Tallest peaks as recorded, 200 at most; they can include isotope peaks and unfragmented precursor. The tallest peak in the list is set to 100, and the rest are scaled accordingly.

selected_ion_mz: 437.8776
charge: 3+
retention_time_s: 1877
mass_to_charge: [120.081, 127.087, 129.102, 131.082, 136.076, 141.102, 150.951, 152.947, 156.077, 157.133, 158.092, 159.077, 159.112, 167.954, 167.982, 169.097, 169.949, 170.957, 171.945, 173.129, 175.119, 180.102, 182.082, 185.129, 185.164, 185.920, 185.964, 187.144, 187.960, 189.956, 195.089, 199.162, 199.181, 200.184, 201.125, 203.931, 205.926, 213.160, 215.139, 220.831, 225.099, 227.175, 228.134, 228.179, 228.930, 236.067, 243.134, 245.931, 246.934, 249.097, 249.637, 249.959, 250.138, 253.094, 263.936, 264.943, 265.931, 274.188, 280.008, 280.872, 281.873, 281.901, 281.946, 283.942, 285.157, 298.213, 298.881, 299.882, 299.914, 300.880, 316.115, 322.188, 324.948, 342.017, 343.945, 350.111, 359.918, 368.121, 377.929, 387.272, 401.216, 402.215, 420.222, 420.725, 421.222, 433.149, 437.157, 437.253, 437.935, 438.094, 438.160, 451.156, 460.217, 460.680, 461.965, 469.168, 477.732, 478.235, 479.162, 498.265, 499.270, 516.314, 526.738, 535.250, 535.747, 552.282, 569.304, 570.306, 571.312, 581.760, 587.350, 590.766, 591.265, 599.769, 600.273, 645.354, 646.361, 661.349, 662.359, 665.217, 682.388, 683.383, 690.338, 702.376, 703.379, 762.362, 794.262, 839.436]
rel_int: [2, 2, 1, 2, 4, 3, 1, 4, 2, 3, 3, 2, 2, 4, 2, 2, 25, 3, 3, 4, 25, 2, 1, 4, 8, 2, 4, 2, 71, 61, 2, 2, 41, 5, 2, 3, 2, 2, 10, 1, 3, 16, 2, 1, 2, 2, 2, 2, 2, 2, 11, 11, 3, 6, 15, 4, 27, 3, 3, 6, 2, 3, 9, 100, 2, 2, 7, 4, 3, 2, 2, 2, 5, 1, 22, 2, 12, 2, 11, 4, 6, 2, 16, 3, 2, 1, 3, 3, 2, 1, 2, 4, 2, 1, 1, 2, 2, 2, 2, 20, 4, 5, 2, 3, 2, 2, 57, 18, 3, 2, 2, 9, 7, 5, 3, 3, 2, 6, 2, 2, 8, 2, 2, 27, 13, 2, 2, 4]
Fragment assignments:
175.119,y1 +R
274.188,y2 +V
387.272,y3 +L
516.314,y4 +E
645.354,y5 +E
702.376,y6 +G
839.436,y7 +H
420.222,y7²⁺
477.732,y8²⁺ +D
535.250,y9²⁺ +D
599.769,y10²⁺ +E
243.134,b2 +LE
158.092,y1-NH3
526.738,y9-NH3²⁺
590.766,y10-H2O²⁺
215.139,a2
420.725,y7²⁺ iso1
478.235,y8²⁺ iso1
535.747,y9²⁺ iso1
591.265,y10-H2O²⁺ iso1
600.273,y10²⁺ iso1
646.361,y5 iso1
703.379,y6 iso1
Best candidate: LEDDHGEELVR
Confidence: 90%
Precursor mass error: +0.5 ppm
Protein's organism: Salpingoeca rosetta
Measured neutral mass: 1310.611 Da
Order not fixed by the main ion series: none

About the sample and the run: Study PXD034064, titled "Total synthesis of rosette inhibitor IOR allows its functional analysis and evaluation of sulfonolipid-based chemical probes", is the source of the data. Photoaffinity probe (7.5 µM) labelling with UV crosslinking, then click chemistry to biotin-TAMRA. Streptavidin enrichment with on-bead trypsin/Lys-C digestion, or in-gel digestion. Nano-LC on a 50 cm C18 column, DDA on Q Exactive Plus/HF. Cleaved with trypsin.